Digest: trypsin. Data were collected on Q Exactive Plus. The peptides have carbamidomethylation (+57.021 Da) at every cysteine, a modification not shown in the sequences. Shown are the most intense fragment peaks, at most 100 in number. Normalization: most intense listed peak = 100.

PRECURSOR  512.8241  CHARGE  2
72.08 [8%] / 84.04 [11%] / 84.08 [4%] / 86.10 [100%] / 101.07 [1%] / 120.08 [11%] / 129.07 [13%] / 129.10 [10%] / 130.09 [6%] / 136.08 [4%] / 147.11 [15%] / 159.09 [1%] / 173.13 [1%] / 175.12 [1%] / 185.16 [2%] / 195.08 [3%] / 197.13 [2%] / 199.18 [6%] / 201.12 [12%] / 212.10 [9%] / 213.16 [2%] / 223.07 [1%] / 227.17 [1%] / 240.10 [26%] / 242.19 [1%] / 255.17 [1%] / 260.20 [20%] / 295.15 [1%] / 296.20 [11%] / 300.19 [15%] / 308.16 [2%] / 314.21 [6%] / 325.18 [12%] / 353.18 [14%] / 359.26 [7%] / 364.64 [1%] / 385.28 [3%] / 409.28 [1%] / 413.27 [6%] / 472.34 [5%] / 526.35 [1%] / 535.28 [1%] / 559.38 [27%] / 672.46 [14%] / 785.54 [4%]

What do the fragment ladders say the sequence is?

Precursor neutral mass is 1023.634 Da (m/z 512.8241, charge state 2+).

y ladder, read from the C-terminal end, beginning with water plus a proton (19.018):
y1 147.11: +128.09 = K
y2 260.20: +113.09 = L/I
y3 359.26: +99.06 = V
y4 472.34: +113.08 = L/I
y5 559.38: +87.04 = S
y6 672.46: +113.08 = L/I
y7 785.54: +113.08 = L/I
From the last y ion up to MH+: 239.10 = a stretch of undetermined residues

b ions read from the N-terminal end; the starting point is a proton (1.007):
b ion 240.10: +239.09 = a stretch of undetermined residues
b ion 353.18: +113.08 = L/I

These singly charged ions give only part of the sequence: (239.09 Da)LLSLVLK. L stands for leucine or isoleucine, which have the same mass.

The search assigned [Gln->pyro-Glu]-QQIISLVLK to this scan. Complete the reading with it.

Gap 239.09 -> [Gln->pyro-Glu]-QQ (239.091)
Peptide mass: 1023.633 Da (calculated).

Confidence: high
Peak assignments: 147.11: y1+ +K, 260.20: y2+ +L, 359.26: y3+ +V, 472.34: y4+ +L, 559.38: y5+ +S, 672.46: y6+ +I, 785.54: y7+ +I, 240.10: b2+ +[Gln->pyro-Glu]-QQ, 353.18: b3+ +I, 129.10: y1-H2O+, 130.09: y1-NH3+, 242.19: y2-H2O+, 223.07: b2-NH3+, 535.28: b5-H2O+, 84.04: a1+, 212.10: a2+, 325.18: a3+, 173.13: int. IS-CO, 185.16: int. LV-CO, 199.18: int. II-CO, 201.12: int. IS, 213.16: int. LV, 227.17: int. II, 296.20: int. IIS-H2O, 300.19: int. SLV, 314.21: int. IIS, 413.27: int. ISLV, 72.08: immonium V, 84.08: immonium K-NH3, 86.10: immonium L/I, 101.07: immonium Q